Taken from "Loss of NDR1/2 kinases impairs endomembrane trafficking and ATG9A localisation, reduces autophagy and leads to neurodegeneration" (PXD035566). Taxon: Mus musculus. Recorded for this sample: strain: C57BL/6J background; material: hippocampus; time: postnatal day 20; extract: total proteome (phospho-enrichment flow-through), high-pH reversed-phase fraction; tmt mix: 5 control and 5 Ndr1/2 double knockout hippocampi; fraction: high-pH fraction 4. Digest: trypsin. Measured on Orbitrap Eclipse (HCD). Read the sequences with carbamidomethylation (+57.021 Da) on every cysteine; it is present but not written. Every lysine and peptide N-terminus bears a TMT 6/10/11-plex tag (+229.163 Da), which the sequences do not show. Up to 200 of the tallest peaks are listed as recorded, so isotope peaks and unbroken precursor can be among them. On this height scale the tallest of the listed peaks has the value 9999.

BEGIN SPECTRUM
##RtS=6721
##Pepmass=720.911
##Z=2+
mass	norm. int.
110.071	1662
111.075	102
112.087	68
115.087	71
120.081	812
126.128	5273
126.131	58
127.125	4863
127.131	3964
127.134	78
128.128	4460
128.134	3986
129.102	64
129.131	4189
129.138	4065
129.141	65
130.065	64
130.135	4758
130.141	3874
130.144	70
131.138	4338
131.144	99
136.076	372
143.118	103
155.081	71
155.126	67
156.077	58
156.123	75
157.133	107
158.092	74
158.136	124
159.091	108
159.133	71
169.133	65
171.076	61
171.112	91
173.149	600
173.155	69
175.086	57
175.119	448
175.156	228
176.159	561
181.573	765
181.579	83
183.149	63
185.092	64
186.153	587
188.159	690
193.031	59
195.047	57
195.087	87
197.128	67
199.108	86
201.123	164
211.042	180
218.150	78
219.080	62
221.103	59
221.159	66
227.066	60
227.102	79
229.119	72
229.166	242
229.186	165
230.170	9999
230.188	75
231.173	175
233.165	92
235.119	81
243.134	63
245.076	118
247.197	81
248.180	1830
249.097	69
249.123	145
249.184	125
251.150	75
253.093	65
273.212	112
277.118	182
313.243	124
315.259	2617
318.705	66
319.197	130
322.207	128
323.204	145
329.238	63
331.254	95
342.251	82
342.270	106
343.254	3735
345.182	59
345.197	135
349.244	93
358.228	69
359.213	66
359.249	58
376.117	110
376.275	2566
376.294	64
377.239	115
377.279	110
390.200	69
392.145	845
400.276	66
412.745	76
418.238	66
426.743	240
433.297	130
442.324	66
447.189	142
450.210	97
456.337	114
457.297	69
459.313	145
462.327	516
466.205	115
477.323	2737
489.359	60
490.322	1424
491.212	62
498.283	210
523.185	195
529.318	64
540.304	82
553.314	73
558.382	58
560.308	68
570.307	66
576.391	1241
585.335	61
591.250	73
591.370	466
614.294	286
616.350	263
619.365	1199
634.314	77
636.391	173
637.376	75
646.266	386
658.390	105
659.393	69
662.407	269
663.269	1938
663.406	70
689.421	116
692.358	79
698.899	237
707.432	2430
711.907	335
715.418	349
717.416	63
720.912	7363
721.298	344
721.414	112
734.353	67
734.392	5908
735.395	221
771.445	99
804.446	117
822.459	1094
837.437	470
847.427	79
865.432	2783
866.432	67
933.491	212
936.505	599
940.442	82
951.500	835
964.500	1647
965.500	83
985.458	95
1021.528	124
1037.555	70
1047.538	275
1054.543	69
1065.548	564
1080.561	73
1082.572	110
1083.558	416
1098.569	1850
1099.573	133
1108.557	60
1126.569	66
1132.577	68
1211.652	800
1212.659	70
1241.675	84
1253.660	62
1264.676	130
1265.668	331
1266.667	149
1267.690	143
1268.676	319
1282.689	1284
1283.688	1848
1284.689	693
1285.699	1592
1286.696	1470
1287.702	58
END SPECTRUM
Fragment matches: 376.28 is y1 +K | 477.32 is y2 +T | 576.39 is y3 +V | 707.43 is y4 +M | 822.46 is y5 +D | 951.50 is y6 +E | 1098.57 is y7 +F | 343.25 is b1 +L | 490.32 is b2 +F | 619.37 is b3 +E | 734.39 is b4 +D | 865.43 is b5 +M | 964.50 is b6 +V | 1065.55 is b7 +T | 359.25 is y1-NH3 | 459.31 is y2-H2O | 558.38 is y3-H2O | 689.42 is y4-H2O | 804.45 is y5-H2O | 933.49 is y6-H2O | 1080.56 is y7-H2O | 847.43 is b5-H2O | 1047.54 is b7-H2O | 315.26 is a1 | 462.33 is a2 | 591.37 is a3 | 837.44 is a5 | 936.51 is a6 | 1037.56 is a7 | 711.91 is parent-H2O^2+ | 720.91 is parent^2+ | 201.12 is int. VT | 227.07 is int. ED-H2O | 245.08 is int. ED | 249.12 is int. FE-CO | 277.12 is int. FE | 376.12 is int. EDM | 392.15 is int. FED | 447.19 is int. DMVT | 523.19 is int. FEDM | 120.08 is immonium F | 230.17 is tag ion | 126.13 is reporter ion | 126.13 is reporter ion | 127.13 is reporter ion | 127.13 is reporter ion | 127.13 is reporter ion | 128.13 is reporter ion | 128.13 is reporter ion | 129.13 is reporter ion | 129.14 is reporter ion | 129.14 is reporter ion | 130.14 is reporter ion | 130.14 is reporter ion | 130.14 is reporter ion | 131.14 is reporter ion | 131.14 is reporter ion | 231.17 is tag ion isotope | 377.28 is y1 isotope | 721.41 is parent^2+ isotope | 735.40 is b4 isotope | 866.43 is b5 isotope | 965.50 is b6 isotope | 1099.57 is y7 isotope
Matches:
  LFEDMVTK (confidence 99%)
PTMs: only the fixed ones
Calculated monoisotopic mass: 1439.8100 Da
Explained intensity: 77%
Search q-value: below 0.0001
From protein: F-box only protein 41 (Fbxo41, Q6NS60)
Taxon: Mus musculus
Order taken from the database: none